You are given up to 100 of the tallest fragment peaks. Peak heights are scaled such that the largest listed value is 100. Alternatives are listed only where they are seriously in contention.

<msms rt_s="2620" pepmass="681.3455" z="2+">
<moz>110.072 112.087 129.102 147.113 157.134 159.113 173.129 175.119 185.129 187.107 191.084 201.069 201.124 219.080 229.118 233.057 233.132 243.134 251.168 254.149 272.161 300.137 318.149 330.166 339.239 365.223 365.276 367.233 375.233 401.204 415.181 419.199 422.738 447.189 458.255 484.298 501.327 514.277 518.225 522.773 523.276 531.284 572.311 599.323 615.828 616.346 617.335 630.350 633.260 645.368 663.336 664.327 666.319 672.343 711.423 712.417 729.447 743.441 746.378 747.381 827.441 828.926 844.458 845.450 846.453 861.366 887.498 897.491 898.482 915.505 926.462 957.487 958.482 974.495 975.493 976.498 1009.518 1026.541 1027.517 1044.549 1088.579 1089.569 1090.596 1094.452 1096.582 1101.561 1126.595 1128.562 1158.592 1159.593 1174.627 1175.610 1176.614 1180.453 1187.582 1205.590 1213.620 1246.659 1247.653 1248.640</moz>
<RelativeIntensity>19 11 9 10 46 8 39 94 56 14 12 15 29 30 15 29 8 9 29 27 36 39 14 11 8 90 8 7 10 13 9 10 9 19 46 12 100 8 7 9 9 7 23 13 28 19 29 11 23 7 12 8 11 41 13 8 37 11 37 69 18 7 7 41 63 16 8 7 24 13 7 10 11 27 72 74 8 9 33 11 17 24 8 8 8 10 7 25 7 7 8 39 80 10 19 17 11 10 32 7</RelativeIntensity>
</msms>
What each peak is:
* 175.119 = y1
* 501.327 = y4
* 616.346 = y5
* 729.447 = y6
* 365.223 = y6++
* 844.458 = y7
* 422.738 = y7++
* 915.505 = y8
* 458.255 = y8++
* 1044.549 = y9
* 522.773 = y9++
* 572.311 = y10++
* 615.828 = y11++
* 219.080 = b2
* 318.149 = b3
* 447.189 = b4
* 518.225 = b5
* 633.260 = b6
* 861.366 = b8
* 1187.582 = b11
* 484.298 = y4-NH3
* 599.323 = y5-NH3
* 712.417 = y6-NH3
* 827.441 = y7-NH3
* 897.491 = y8-H2O
* 898.482 = y8-NH3
* 1026.541 = y9-H2O
* 1027.517 = y9-NH3
* 1126.595 = y10-NH3
* 1213.620 = y11-NH3
* 201.069 = b2-H2O
* 300.137 = b3-H2O
* 191.084 = a2
* 419.199 = a4
* 672.343 = p-H2O++
* 415.181 = int VEAD
* 112.087 = imm(R-NH3)
* 523.276 = y9++ isotope
Rank 1: MSVEADIN(+0.98)GLRR
Probability correct: 0.99
Other possibilities: -
PTMs: deamidation on N8 | Error: -0.3 ppm | Explained intensity: 41% | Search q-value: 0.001 | Neutral mass: 1360.676 Da | Residues whose order the peaks leave open: G9-R11

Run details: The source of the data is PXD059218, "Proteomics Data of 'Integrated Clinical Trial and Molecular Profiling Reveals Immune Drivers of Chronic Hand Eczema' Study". The biological source of the sample is Homo sapiens. Experimental condition: material: skin. The sample was digested using trypsin. Peptides were fragmented with HCD and the spectra were recorded on Orbitrap Exploris 480.